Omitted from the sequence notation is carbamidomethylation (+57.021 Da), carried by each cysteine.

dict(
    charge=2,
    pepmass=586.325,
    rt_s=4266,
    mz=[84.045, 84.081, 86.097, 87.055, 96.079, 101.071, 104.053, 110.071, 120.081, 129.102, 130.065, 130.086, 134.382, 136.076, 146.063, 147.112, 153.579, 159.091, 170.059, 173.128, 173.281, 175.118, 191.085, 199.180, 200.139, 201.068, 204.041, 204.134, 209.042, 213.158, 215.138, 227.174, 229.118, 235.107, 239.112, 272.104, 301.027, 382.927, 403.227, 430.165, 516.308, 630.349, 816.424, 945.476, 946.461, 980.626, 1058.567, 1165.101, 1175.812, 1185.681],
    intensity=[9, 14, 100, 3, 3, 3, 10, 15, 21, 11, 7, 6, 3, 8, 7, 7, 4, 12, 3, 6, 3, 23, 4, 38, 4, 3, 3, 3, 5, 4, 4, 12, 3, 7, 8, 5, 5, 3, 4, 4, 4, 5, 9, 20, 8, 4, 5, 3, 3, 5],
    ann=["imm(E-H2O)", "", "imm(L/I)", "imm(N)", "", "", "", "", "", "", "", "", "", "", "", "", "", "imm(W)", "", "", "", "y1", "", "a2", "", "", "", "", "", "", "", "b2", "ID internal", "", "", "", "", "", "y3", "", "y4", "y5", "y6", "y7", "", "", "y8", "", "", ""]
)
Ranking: {"IIEWNIIDR": "firm"}
Mods: none | Molecular formula: C54H86N14O15 | Intensity explained: 53% | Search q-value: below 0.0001 | Observed mass: 1170.635 Da | Order not shown by the fragments: I7-D8

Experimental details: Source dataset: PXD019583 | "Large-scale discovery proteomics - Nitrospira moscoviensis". The specimen is from Nitrospira moscoviensis. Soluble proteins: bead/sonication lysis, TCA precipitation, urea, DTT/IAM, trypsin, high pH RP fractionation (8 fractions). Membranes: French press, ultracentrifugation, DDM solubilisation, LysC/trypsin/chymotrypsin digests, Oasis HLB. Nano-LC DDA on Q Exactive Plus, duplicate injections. Sample conditions: run type: fraction series; strain: M-1; genome: NZ_CP011801.1; material: cells; medium: NOB mineral salts medium with nitrite; setting: membrane bioreactor, steady state; extract: soluble protein fraction, high pH reversed-phase fractionated; fraction: high pH fraction 8. The sample was digested using trypsin.